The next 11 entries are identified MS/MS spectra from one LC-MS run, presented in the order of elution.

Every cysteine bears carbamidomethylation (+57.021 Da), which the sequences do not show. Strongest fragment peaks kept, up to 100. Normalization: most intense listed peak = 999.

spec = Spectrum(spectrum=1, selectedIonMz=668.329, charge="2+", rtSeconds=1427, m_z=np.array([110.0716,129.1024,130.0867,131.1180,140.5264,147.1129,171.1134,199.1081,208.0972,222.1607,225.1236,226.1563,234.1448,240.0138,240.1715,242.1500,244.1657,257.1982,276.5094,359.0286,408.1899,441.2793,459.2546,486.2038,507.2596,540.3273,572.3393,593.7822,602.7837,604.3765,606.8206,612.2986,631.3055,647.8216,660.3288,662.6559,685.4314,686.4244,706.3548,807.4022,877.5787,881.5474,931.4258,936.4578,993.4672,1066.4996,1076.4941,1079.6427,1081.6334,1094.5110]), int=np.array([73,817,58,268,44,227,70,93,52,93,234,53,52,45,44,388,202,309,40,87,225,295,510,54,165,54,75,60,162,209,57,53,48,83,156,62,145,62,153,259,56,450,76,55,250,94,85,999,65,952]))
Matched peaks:
mz,ion
129.1024,y1-18
130.0867,y1-17
147.1129,y1
225.1236,b2-17
242.1500,b2
408.1899,y3
507.2596,y4
602.7837,y11-18(2+)
612.2986,b6-18
706.3548,y6
807.4022,y7
993.4672,y9
1076.4941,y10-18
1094.5110,y10
Peptide candidates: {"IQTGETAQVCTK": "fairly confident, 90%"}
PTMs: only the fixed ones | Bonds covered: 7 of 11 | From protein: Zinc finger protein 623 (ZNF623, O75123) | Position in protein: 88-99 | Stretches of unproven order: I1-Q2, G4-E5, A7-Q8, C10-T11

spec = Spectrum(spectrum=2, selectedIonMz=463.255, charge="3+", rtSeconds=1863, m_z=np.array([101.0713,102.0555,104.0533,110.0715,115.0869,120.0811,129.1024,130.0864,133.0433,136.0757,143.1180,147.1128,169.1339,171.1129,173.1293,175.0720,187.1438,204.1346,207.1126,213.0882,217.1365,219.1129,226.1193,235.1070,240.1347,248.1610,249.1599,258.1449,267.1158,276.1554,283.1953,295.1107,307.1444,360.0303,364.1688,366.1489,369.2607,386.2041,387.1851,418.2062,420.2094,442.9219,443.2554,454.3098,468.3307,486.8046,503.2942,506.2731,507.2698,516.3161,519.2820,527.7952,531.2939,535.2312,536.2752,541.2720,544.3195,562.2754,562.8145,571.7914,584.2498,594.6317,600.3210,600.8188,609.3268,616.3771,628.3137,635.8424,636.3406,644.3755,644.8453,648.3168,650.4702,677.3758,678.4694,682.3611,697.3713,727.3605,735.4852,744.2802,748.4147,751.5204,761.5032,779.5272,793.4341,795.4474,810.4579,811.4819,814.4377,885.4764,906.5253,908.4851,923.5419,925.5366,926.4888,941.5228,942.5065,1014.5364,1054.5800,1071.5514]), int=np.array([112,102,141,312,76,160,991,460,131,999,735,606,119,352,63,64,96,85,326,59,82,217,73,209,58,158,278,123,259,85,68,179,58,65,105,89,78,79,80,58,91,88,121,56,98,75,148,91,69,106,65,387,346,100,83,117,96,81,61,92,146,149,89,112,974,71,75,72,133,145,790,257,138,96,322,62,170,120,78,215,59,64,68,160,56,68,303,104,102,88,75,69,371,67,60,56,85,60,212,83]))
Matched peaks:
mz,ion
101.0713,imm Q
102.0555,imm E
104.0533,imm M
110.0715,imm H
129.1024,y1-18
130.0864,y1-17
136.0757,imm Y
143.1180,a2
147.1128,y1
171.1129,b2
207.1126,AY-28 internal
235.1070,AY internal
258.1449,y2-18
267.1158,YM-28 internal
276.1554,y2
295.1107,YM internal
366.1489,AYM internal
386.2041,y3-18
387.1851,y3-17
519.2820,y8-17(2+)
527.7952,y8(2+)
541.2720,y4
600.3210,y9-18(2+)
600.8188,y9-17(2+)
609.3268,y9(2+)
635.8424,y10-18(2+)
644.8453,y10(2+)
697.3713,y5
793.4341,y6-17
810.4579,y6
923.5419,y7
1054.5800,y8
Peptide candidates: {"VAYMILRHQEK": "confident, 99%"}
PTMs: none | Bonds covered: 9 of 10 | From protein: Probable fibrosin-1 (FBRS, Q9HAH7) | Position in protein: 93-103 | Stretches of unproven order: H8-Q9

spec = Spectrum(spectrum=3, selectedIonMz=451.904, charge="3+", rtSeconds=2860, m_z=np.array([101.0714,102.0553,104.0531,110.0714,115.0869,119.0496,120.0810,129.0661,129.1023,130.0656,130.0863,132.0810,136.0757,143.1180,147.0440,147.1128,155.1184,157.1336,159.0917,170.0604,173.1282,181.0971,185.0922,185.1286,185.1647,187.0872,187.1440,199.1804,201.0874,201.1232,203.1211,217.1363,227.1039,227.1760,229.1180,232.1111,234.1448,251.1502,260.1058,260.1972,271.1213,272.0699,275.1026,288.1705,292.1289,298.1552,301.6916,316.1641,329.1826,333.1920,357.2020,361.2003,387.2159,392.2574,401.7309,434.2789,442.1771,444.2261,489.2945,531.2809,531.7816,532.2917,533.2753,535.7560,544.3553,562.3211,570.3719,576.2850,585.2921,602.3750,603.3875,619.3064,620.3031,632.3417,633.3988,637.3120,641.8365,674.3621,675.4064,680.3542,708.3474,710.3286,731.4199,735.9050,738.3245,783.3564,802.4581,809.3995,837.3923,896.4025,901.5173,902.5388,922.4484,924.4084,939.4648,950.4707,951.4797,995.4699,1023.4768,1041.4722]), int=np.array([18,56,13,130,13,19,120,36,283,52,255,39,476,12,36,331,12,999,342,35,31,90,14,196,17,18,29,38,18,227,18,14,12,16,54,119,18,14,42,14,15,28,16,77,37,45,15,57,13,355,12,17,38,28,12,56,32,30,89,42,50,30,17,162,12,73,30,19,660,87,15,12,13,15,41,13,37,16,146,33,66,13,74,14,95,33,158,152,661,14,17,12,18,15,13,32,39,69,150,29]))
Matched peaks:
mz,ion
102.0553,imm E
104.0531,imm M
129.1023,y1-18
130.0863,y1-17
136.0757,imm Y
147.1128,y1
157.1336,a2
159.0917,imm W
185.1286,b2
201.0874,AE internal
316.1641,y2-17
333.1920,y2
387.2159,VMR internal
444.2261,y3-18
533.2753,y4
535.7560,y8(2+)
576.2850,y9-18(2+)
585.2921,y9(2+)
620.3031,y5
641.8365,y10(2+)
783.3564,y6
922.4484,y7-17
939.4648,y7
Peptide candidates: {"AIVMRYSAEWK": "confident, 99%"}
PTMs: none | Bonds covered: 9 of 10 | From protein: Isoleucine--tRNA ligase, cytoplasmic (IARS1, P41252) | Position in protein: 122-132 | Stretches of unproven order: A8-E9

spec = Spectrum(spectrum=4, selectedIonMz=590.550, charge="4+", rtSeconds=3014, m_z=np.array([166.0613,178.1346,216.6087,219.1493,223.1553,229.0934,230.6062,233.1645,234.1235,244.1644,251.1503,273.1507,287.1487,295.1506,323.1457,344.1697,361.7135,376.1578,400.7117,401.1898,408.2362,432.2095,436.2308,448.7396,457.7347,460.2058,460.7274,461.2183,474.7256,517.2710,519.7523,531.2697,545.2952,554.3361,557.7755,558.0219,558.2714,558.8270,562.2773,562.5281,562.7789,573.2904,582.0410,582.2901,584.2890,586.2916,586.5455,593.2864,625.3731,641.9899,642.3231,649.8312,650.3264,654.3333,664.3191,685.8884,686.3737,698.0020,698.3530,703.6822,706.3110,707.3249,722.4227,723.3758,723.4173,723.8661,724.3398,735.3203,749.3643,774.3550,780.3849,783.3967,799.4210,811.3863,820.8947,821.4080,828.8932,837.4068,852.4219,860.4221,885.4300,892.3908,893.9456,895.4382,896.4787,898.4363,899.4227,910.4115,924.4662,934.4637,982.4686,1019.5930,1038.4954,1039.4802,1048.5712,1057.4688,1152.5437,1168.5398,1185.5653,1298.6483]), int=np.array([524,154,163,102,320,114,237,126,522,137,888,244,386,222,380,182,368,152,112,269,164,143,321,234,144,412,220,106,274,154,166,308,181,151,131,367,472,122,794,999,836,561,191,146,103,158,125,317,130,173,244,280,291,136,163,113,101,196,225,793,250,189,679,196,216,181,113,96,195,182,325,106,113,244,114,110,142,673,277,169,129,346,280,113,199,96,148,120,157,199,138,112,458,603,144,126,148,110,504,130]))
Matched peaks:
mz,ion
223.1553,a2
251.1503,b2
287.1487,b6(2+)
323.1457,HGGA internal
400.7117,b8(2+)
408.2362,a5
436.2308,b5
457.7347,b9(2+)
519.7523,y7(2+)
531.2697,b10(2+)
545.2952,a6
562.2773,y18(4+)
562.5281,y18(4+)+i
562.7789,y18(4+)+2i
573.2904,b6
586.2916,p-17(4+)
586.5455,p-17(4+)+i
593.2864,y8(2+)
641.9899,y14(3+)
642.3231,b16(3+)
649.8312,y9(2+)
686.3737,b7
703.6822,y17(3+)
749.3643,y18(3+)
780.3849,y11(2+)
783.3967,b8-17
828.8932,y12-17(2+)
837.4068,y12(2+)
852.4219,y6
885.4300,y13-17(2+)
893.9456,y13(2+)
1038.4954,y7
1168.5398,y8-17
1185.5653,y8
1298.6483,y9
Peptide candidates: {"IHGGAHLNNFLFWCRTCKK": "confident, 99%"}
PTMs: only the fixed ones | Bonds covered: 12 of 18 | From protein: E3 SUMO-protein ligase ZNF451 (ZNF451, Q9Y4E5) | Position in protein: 520-538 | Stretches of unproven order: G3-A5, C14-T16, C17-K19

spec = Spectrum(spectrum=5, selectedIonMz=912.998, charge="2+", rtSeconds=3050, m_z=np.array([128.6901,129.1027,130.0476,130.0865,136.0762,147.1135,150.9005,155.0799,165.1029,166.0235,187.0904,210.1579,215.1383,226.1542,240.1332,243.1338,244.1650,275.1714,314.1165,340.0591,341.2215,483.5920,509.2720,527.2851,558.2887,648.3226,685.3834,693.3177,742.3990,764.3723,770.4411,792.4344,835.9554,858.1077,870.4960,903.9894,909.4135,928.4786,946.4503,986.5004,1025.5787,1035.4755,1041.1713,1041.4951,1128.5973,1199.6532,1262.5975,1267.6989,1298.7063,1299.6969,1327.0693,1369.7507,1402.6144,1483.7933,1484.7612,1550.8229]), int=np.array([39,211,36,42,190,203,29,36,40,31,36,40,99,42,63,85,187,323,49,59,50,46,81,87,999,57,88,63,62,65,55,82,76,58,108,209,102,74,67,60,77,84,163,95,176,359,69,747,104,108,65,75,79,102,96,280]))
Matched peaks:
mz,ion
129.1027,y1-18
130.0865,y1-17
147.1135,y1
215.1383,a2
243.1338,b2
275.1714,y3
509.2720,b5-18
527.2851,b5
558.2887,y6
685.3834,y14(2+)
742.3990,y15(2+)
903.9894,p-18(2+)
928.4786,y9
1128.5973,y11
1199.6532,y12
1267.6989,b12
1298.7063,y13
1369.7507,y14
1483.7933,y15
1550.8229,b15
Peptide candidates: {"ELVNAVATVRVDPADGAK": "confident, 99%"}
PTMs: none | Bonds covered: 10 of 17 | From protein: Ankyrin repeat domain-containing protein SOWAHC (SOWAHC, Q53LP3) | Position in protein: 58-75 | Stretches of unproven order: E1-L2, T8-V9, R10-D12, P13-D15, G16-A17

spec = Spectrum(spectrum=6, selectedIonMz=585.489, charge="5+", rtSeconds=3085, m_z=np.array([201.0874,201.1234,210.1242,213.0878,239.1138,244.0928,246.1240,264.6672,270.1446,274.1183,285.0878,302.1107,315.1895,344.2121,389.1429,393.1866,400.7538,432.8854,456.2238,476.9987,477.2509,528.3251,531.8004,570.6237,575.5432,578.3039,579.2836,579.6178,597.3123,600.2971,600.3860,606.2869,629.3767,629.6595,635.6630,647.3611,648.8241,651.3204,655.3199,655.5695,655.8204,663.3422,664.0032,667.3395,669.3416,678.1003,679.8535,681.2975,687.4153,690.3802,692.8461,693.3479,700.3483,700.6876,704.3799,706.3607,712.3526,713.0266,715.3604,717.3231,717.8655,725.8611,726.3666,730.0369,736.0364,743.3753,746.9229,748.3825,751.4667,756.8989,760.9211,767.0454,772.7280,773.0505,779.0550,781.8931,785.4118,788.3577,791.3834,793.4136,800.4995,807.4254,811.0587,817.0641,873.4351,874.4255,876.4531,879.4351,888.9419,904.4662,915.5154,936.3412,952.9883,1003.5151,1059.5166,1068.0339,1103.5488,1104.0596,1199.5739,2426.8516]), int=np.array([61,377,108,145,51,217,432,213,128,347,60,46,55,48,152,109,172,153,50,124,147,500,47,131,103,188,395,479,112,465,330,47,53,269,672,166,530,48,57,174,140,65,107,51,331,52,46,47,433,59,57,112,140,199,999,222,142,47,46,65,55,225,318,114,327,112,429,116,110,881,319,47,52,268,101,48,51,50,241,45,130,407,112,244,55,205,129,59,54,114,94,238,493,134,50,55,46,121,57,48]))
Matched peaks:
mz,ion
201.1234,b2
264.6672,y5(2+)
270.1446,b3-18
315.1895,y6(2+)
389.1429,SWD internal
393.1866,TPGH internal
456.2238,b4-18
528.3251,y5
629.3767,y6
635.6630,y17(3+)
669.3416,y18(3+)
712.3526,y19(3+)
717.3231,b6
736.0364,y20(3+)
748.3825,y13-17(2+)
756.8989,y13(2+)
788.3577,b7
807.4254,y14(2+)
817.0641,y22(3+)
873.4351,y8
904.4662,y16(2+)
952.9883,y17(2+)
1003.5151,y18(2+)
1059.5166,y9
1068.0339,y19(2+)
1103.5488,y20(2+)
1104.0596,y20(2+)+i
Peptide candidates: {"LSSWDQAETPGHTPSLRWDETPGRAK as its M+1 isotope": "fairly confident, 90%"}
PTMs: none | Bonds covered: 13 of 25 | From protein: Splicing factor 3B subunit 1 (SF3B1, O75533) | Position in protein: 215-240 | Stretches of unproven order: L1-S2, S3-W4, D5-Q6, G11-H12, P14-R17, D19-E20, P22-K26

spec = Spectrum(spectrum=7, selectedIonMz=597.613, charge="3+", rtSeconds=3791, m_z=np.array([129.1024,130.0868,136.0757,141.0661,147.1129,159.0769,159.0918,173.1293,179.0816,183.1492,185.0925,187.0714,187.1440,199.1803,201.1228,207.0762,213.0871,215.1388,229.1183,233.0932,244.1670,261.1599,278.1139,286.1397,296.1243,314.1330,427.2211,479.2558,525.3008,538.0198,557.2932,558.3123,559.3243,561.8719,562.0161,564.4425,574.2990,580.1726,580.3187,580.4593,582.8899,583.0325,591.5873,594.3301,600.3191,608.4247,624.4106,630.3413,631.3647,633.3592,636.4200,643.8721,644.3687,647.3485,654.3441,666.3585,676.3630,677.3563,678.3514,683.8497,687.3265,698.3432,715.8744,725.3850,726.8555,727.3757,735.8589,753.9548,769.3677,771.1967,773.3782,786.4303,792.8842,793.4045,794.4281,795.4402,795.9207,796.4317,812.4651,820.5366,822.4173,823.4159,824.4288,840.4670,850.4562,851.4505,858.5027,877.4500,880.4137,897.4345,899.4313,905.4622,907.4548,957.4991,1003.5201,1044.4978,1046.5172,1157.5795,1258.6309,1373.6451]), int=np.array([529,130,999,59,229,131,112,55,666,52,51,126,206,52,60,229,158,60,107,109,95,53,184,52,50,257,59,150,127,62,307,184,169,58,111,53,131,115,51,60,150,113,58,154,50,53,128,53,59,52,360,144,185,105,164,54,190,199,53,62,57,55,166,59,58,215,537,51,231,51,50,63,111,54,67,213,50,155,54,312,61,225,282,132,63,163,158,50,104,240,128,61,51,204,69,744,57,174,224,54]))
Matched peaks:
mz,ion
129.1024,y1-18
130.0868,y1-17
136.0757,imm Y
147.1129,y1
179.0816,a1
207.0762,b1
296.1243,PDT-18 internal
314.1330,PDT internal
427.2211,PDTL internal
525.3008,y4
654.3441,y5
687.3265,y11(2+)
726.8555,y12-18(2+)
735.8589,y12(2+)
769.3677,y6
792.8842,y13(2+)
880.4137,y7-17
897.4345,y7
1044.4978,y8
1157.5795,y9
1258.6309,y10
1373.6451,y11
Peptide candidates: {"(carb)-YNPDTLFQDESYKK": "confident, 99%"}
PTMs: carbamylation on the N-terminus | Bonds covered: 11 of 13 | From protein: Chromodomain-helicase-DNA-binding protein 8 (CHD8, Q9HCK8) | Position in protein: 1555-1568 | Stretches of unproven order: S11-K13

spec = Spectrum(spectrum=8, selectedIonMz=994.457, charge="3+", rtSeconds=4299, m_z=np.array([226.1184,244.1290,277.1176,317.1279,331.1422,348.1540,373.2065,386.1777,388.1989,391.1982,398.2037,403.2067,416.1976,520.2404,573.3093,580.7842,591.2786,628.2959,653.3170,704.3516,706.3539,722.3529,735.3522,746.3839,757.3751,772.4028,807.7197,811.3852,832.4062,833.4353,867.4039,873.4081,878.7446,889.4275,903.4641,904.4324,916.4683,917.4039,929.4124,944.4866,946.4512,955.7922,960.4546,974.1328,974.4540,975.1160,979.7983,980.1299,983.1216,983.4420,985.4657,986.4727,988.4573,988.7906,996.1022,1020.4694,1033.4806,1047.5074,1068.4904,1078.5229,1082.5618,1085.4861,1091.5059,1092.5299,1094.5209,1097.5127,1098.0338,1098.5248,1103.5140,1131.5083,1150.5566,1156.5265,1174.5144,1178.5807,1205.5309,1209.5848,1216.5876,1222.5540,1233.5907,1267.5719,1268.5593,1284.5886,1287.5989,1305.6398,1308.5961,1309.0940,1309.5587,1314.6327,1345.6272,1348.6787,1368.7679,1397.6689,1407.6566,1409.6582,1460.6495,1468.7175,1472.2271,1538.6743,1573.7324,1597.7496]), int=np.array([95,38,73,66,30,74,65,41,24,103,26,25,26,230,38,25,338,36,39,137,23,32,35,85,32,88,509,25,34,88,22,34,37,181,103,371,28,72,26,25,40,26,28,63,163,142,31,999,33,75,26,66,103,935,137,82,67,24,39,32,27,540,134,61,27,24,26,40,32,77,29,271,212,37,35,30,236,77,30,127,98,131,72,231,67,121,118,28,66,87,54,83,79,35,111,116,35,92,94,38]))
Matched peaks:
mz,ion
317.1279,MGQ internal
331.1422,b3-18
386.1777,y3-17
388.1989,y7(2+)
403.2067,y3
416.1976,MGIN internal
573.3093,y5
704.3516,y6
722.3529,b12(2+)
832.4062,y8
889.4275,y9
904.4324,y17(2+)
917.4039,b8
960.4546,y18-17(2+)
988.4573,p-18(3+)
988.7906,p-17(3+)
1020.4694,y10
1091.5059,y11
1097.5127,y20(2+)
1174.5144,b10
1205.5309,y12-17
1222.5540,y12
1287.5989,b11
1308.5961,y24-17(2+)
1309.0940,y24-17(2+)+i
1407.6566,y14
1538.6743,y15
Peptide candidates: {"(carb)-GTFPDAREQEIRMGQMAMGGAMGINNR": "confident, 99%"}
PTMs: carbamylation on the N-terminus | Bonds covered: 15 of 26 | From protein: Non-POU domain-containing octamer-binding protein (NONO, Q15233) | Position in protein: 372-398 | Stretches of unproven order: G1-R7, Q9-E10, G14-Q15, G23-I24, N25-R27

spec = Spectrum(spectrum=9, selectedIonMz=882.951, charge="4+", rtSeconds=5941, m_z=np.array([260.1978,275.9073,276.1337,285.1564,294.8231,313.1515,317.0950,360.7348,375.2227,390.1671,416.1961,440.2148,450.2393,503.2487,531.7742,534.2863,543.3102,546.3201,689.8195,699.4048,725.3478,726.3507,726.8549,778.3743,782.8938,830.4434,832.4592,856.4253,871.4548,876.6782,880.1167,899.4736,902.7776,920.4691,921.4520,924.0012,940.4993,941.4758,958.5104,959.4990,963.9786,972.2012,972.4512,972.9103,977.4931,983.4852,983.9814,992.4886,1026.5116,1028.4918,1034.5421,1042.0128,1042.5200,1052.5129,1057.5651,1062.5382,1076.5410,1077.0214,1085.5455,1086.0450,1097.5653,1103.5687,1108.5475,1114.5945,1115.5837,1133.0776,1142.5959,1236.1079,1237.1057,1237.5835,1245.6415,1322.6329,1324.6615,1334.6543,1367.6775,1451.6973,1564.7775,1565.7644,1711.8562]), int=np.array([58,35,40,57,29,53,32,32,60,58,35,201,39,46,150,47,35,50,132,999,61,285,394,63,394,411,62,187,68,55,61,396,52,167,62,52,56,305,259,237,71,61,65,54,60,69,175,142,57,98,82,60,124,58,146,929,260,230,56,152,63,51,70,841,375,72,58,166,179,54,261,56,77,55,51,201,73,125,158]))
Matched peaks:
mz,ion
260.1978,y2
276.1337,FQ internal
285.1564,GVQ internal
375.2227,y3
390.1671,PYE internal
416.1961,MGVQ internal
440.2148,PNLD internal
450.2393,b7(2+)
503.2487,PYEL internal
531.7742,b8(2+)
699.4048,y6
726.3507,b11(2+)
726.8549,b11(2+)+i
778.3743,PYELFQ internal
782.8938,b12(2+)
830.4434,y7
856.4253,b13(2+)
899.4736,b7
920.4691,b14(2+)
940.4993,y8-18
941.4758,y8-17
958.5104,y8
963.9786,b15(2+)
983.4852,b16-18(2+)
983.9814,b16-17(2+)
992.4886,b16(2+)
1034.5421,a8
1042.0128,b17(2+)
1042.5200,b17(2+)+i
1057.5651,y9
1062.5382,b8
1076.5410,b18-18(2+)
1077.0214,b18-17(2+)
1085.5455,b18(2+)
1086.0450,b18(2+)+i
1097.5653,y10-17
1103.5687,y20(2+)
1114.5945,y10
1133.0776,b19-18(2+)
1236.1079,b21(2+)
1245.6415,y11
1322.6329,b10
1451.6973,b11
1564.7775,b12
1711.8562,b13
Peptide candidates: {"SHYERILYPYELFQSGVSLMGVQMPNLDLK as its M+1 isotope": "fairly confident, 90%"}
PTMs: none | Bonds covered: 19 of 29 | From protein: Lysine-specific demethylase 5A (KDM5A, P29375) | Position in protein: 160-189 | Stretches of unproven order: S1-L7, P9-Y10, P25-L27, L29-K30

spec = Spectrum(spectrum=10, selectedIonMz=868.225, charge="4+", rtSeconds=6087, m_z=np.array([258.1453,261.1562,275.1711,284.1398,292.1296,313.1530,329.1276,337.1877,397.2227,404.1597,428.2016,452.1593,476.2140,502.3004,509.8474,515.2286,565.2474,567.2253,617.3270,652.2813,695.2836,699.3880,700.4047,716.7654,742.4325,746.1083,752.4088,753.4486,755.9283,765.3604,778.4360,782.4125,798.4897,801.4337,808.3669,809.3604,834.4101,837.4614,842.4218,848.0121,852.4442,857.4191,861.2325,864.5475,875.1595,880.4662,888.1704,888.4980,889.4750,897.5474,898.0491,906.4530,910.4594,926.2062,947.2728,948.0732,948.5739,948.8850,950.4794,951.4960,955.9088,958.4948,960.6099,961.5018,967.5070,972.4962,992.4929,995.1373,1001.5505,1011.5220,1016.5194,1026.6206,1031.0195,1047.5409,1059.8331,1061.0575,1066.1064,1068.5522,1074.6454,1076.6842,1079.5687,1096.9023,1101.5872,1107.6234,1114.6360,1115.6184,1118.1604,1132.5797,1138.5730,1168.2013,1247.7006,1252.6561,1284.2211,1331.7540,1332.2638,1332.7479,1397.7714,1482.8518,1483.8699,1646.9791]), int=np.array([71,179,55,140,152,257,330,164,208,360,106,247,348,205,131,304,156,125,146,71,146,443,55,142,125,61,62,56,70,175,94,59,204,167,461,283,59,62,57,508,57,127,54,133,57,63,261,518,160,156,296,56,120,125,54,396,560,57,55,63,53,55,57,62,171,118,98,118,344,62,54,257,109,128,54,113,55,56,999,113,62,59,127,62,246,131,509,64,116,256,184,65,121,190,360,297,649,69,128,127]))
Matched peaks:
mz,ion
258.1453,y2-17
275.1711,y2
329.1276,PAC internal
404.1597,b3
452.1593,CYQ internal
502.3004,y4
515.2286,PACVS internal
565.2474,LCYQ internal
567.2253,b4
617.3270,y5
695.2836,b5
716.7654,y20(3+)
808.3669,b6
848.0121,y15(2+)
888.1704,y25(3+)
888.4980,y25(3+)+i
897.5474,y16(2+)
898.0491,y16(2+)+i
948.0732,y17(2+)
948.5739,y17(2+)+i
1074.6454,y20(2+)
1118.1604,y21(2+)
1247.7006,y23(2+)
1331.7540,y25(2+)
1332.2638,y25(2+)+i
1482.8518,y13
Peptide candidates: {"(carb)-SLCYQLPACVSPGVTVVISPLRSLIVDQVQK": "fairly confident, 90%"}
PTMs: carbamylation on the N-terminus | Bonds covered: 14 of 30 | From protein: RecQ-like DNA helicase BLM (BLM, P54132) | Position in protein: 696-726 | Stretches of unproven order: S1-C3, P7-A8, C9-V10, P12-V14, V17-I18, S19-V26, Q28-V29, Q30-K31
Probably co-isolated: ILIPWLLSPESLDIK [z=2] - y7 801.4337, y9 1001.5505, y10 1114.6360, y12 1397.7714

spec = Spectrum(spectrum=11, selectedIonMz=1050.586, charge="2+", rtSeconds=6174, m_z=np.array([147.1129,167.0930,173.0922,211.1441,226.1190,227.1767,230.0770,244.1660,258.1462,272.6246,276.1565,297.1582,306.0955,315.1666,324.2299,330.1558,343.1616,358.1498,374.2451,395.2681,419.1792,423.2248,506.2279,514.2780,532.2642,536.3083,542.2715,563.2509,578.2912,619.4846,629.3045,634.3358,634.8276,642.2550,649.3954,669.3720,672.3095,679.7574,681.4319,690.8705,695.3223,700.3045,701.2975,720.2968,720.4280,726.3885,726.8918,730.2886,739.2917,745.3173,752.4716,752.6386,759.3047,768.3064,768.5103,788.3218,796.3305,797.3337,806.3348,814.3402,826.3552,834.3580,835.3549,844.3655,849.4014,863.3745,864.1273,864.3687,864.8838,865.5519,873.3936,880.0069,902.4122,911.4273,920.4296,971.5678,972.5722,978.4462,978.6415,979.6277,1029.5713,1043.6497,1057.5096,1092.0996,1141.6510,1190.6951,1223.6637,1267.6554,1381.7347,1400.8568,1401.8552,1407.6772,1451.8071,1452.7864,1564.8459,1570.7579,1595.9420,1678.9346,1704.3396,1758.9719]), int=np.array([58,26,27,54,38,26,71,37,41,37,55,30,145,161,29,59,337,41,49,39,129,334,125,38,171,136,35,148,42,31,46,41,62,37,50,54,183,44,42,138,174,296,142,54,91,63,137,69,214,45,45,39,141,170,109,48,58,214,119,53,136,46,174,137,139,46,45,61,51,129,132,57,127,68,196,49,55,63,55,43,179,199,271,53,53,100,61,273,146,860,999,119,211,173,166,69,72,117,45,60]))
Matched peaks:
mz,ion
147.1129,y1
230.0770,b2
258.1462,y2-18
276.1565,y2
315.1666,a3
324.2299,PLL internal
343.1616,b3
358.1498,YGH internal
374.2451,LIF internal
395.2681,PLLA internal
423.2248,y3
506.2279,b4
536.3083,y4
563.2509,b5
649.3954,y5
672.3095,a6
681.4319,PLFPLL internal
690.8705,b12(2+)
700.3045,b6
720.4280,y6
726.3885,b13(2+)
971.5678,y17(2+)
1043.6497,y9
1057.5096,b9
1267.6554,b11
1400.8568,y12
1401.8552,y12+i
1564.8459,b14
Peptide candidates: {"(carb)-DAIYGHPLFPLLALIFEK": "confident, 99%"}
PTMs: carbamylation on the N-terminus | Bonds covered: 14 of 17 | From protein: Homeobox protein Meis1 (MEIS1, O00470) | Position in protein: 76-93 | Stretches of unproven order: P7-F9, P10-L11

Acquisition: Taxon: Homo sapiens. Recorded for this sample: strain: U2OS; treatment: hydroxyurea; time: 24 h; extract: His10-SUMO-2 conjugate purification (denaturing). Peptides were generated by digestion with trypsin. Fragmentation | HCD.